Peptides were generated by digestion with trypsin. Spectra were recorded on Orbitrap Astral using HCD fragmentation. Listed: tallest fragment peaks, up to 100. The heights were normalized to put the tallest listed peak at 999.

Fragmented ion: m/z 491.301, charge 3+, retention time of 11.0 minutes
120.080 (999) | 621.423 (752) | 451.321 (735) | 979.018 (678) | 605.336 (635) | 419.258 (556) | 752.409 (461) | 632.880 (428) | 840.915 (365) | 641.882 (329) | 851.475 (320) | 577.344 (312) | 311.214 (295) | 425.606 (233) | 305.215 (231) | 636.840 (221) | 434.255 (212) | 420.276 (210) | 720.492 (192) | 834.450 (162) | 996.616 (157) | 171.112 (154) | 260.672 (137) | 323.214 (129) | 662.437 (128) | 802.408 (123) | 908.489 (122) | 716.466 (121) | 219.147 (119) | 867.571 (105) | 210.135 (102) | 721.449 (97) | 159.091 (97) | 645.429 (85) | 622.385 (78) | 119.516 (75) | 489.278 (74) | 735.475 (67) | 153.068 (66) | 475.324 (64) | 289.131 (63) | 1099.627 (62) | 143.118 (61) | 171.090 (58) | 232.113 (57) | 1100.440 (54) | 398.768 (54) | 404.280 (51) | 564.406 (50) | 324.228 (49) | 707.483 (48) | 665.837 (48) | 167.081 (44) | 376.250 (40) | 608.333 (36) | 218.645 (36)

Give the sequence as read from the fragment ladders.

For precursor m/z 491.301 and charge 3+: neutral mass 1470.881 Da.

Reading the y ions from the C-terminus, with water plus a proton (19.018) as the start:
y1 451.321: +432.303 = K(+304.21)
y2 564.406: +113.085 = L/I
y3 621.423: +57.017 = G
y4 720.492: +99.069 = V
y5 867.571: +147.079 = F
Delta mass, final y ion to intact peptide (MH+): 604.32 = perhaps H + Y, or N + W, after taking off the terminal +304.21 (order unknown)

b-ion ladder, read starting at the N-terminus, from a single proton (1.007):
b1 419.258: +418.251 = N with the terminal +304.21
b2 605.336: +186.078 = W
b3 752.409: +147.073 = F
b4 851.475: +99.066 = V
b5 908.489: +57.014 = G
Between the last b ion and the whole peptide (MH+ - H2O): 545.39 = perhaps K(+304.21) + L/I (order unknown)

With a calculated mass of 1470.884 Da, [TMTpro]-NWFVGLK[TMTpro] is the matched peptide. The mass differences alone cannot distinguish L from I.

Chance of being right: 0.99
Ion assignments: y1 = 451.32 | y2 = 564.41 | y3 = 621.42 | y3++ = 311.21 | y4 = 720.49 | y5 = 867.57 | b1 = 419.26 | b2 = 605.34 | b3 = 752.41 | b4 = 851.48 | b5 = 908.49 | b4-NH3 = 834.45 | a2 = 577.34 | internal GL-CO = 143.12 | internal GL = 171.11 | Imm-F = 120.08 | Imm-W = 159.09 | whole tag = 305.22